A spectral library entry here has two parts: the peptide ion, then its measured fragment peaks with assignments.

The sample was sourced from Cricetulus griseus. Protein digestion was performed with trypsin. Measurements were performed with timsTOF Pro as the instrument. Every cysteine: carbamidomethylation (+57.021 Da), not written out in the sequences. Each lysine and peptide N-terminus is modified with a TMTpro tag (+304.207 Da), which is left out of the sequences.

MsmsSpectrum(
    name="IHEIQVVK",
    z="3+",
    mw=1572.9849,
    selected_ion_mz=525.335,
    masses=[110.072, 138.089, 182.129, 190.128, 194.093, 200.140, 229.107, 230.163, 239.117, 243.146, 253.244, 255.250, 257.131, 257.256, 261.270, 264.181, 265.284, 267.107, 278.182, 305.216, 309.189, 326.225, 343.213, 345.294, 347.239, 349.187, 354.178, 355.312, 357.328, 365.218, 380.199, 390.302, 403.299, 417.301, 418.298, 451.319, 517.358, 527.361, 531.285, 550.388, 555.354, 572.277, 607.434, 621.345, 649.447, 656.402, 684.401, 705.371, 751.527, 760.487, 797.471, 827.476, 1025.599, 1120.710],
    heights=[1000, 88, 17, 12, 32, 22, 27, 20, 84, 31, 600, 707, 35, 738, 736, 22, 733, 13, 33, 79, 39, 17, 28, 38, 40, 31, 15, 26, 44, 32, 13, 154, 20, 24, 445, 77, 10, 43, 18, 106, 149, 11, 24, 13, 29, 60, 207, 21, 41, 10, 22, 10, 11, 14],
    ion=["immonium H", "", "", "", "", "", "", "", "", "", "", "", "", "", "", "", "", "", "b2++", "cleaved tag", "", "", "", "", "", "", "", "", "", "", "", "a1", "", "", "b1", "y1", "", "a2", "", "y2", "b2", "", "", "", "y3", "a3", "b3", "", "", "y4-NH3", "", "", "", ""]
)
How sure: high

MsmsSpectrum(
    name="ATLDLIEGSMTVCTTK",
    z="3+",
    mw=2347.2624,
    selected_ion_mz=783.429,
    masses=[110.072, 136.075, 167.092, 169.070, 173.112, 175.126, 201.112, 239.155, 253.243, 257.254, 259.263, 263.276, 265.284, 281.135, 285.233, 287.163, 305.214, 311.148, 313.206, 315.094, 369.214, 373.132, 377.146, 381.094, 418.298, 443.294, 451.319, 452.315, 466.288, 469.222, 505.309, 552.367, 577.320, 621.354, 649.348, 653.411, 683.371, 705.411, 775.443, 805.424, 812.457, 813.447, 818.493, 861.495, 898.511, 912.510, 931.577, 948.524, 953.584, 1013.559, 1017.506, 1049.505, 1060.620, 1085.565, 1117.642, 1176.684, 1221.636, 1419.828, 1436.769, 1489.808, 1505.924, 1564.878, 1567.910, 1769.904],
    heights=[254, 93, 53, 114, 148, 81, 126, 199, 826, 824, 1000, 852, 989, 47, 118, 54, 86, 87, 123, 65, 65, 82, 35, 39, 38, 35, 105, 37, 83, 40, 96, 120, 143, 49, 37, 179, 41, 331, 59, 42, 52, 321, 491, 35, 91, 59, 212, 120, 42, 35, 56, 114, 91, 95, 60, 47, 49, 77, 81, 46, 41, 191, 228, 39],
    ion=["", "", "", "", "", "", "", "", "", "", "", "", "", "", "", "", "cleaved tag", "", "", "", "", "", "", "", "", "", "y1", "", "", "", "", "y2", "", "", "", "y3", "", "b4", "", "", "", "y4", "b5", "", "", "y5", "b6", "", "", "y6", "", "", "b7", "", "b8", "", "", "", "b11", "", "", "", "", ""]
)
How sure: high